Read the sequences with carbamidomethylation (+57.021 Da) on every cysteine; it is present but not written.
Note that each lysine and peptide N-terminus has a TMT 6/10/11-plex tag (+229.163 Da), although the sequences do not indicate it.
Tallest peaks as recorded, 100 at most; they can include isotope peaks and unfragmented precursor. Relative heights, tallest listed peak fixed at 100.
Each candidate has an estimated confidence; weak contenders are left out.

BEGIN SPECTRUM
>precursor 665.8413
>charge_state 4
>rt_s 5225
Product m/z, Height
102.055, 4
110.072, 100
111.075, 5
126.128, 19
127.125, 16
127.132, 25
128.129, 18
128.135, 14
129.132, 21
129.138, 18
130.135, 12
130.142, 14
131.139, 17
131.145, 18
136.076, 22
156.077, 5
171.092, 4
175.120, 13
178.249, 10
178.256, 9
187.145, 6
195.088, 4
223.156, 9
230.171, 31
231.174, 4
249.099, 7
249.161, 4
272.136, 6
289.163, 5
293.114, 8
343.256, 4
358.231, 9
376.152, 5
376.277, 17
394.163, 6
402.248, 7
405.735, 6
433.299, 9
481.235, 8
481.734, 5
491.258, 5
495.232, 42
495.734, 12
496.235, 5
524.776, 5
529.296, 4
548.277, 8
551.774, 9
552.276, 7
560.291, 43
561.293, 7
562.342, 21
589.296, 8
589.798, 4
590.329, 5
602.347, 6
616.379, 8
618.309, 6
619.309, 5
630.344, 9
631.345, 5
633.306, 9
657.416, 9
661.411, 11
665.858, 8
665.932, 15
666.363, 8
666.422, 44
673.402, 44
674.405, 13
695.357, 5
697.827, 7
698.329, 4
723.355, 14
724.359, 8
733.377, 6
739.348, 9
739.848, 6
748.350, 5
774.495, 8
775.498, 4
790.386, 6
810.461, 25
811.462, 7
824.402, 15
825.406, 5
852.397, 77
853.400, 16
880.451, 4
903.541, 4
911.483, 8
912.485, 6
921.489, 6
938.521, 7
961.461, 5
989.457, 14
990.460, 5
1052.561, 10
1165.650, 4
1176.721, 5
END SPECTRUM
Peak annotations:
ion	m/z
y1 +R	175.120
y2 +N	289.163
y3 +L	402.248
y5 +TI	616.379
y6 +G	673.402
y7 +H	810.461
y7++	405.735
y8 +Q	938.521
y9 +N	1052.561
y10 +L	1165.650
b1 +Q	358.231
b3 +SD	560.291
b4 +Y	723.355
b5 +E	852.397
b6 +H	989.457
b6++	495.232
b7++ +I	551.774
b8++ +Y	633.306
b9++ +E	697.827
b10++ +T	748.350
y2-NH3	272.136
y8-NH3	921.489
b10-H2O++	739.348
a4	695.357
a5	824.402
a6	961.461
internal-HG	195.088
internal-YE	293.114
internal-YET-H2O	376.152
internal-YET	394.163
imm. E	102.055
imm. H	110.072
imm. Y	136.076
cleaved tag	230.171
tag reporter	126.128
tag reporter	127.125
tag reporter	127.132
tag reporter	128.129
tag reporter	128.135
tag reporter	129.132
tag reporter	129.138
tag reporter	130.135
tag reporter	130.142
tag reporter	131.139
tag reporter	131.145
imm. H 13C	111.075
cleaved tag 13C	231.174
b6++ 13C	495.734
b6++ 13C2	496.235
b7++ 13C	552.276
b3 13C	561.293
y6 13C	674.405
b9++ 13C	698.329
b4 13C	724.359
b10-H2O++ 13C	739.848
y7 13C	811.462
a5 13C	825.406
b5 13C	853.400
b6 13C	990.460
Proposed sequence: QSDYEHIYETLNQHGTILNR, 0.99
Modified residues: only the fixed ones | Chemical formula: C113[13C]4H179N32[15N]O38 | Monoisotopic mass: 2659.3193 Da | Mass error: +6.3 ppm | Matched intensity: 73% | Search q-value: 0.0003 | Source protein: histidine kinase (Dhaf_1253, B8G195) | Taxon: Desulfitobacterium hafniense | Observed mass: 2659.336 Da | Residues whose order the peaks leave open: S2-D3, T16-I17

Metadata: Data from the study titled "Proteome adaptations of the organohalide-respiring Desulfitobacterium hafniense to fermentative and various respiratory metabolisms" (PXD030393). The biological source of the sample is Desulfitobacterium hafniense DCB-2. The sample: strain: DCB-2; material: cells; extract: OFF-Gel peptide fraction; fraction: 05. Proteolysis was carried out with trypsin. Mass spectrometer: Orbitrap Fusion Lumos. Fragmentation method: HCD.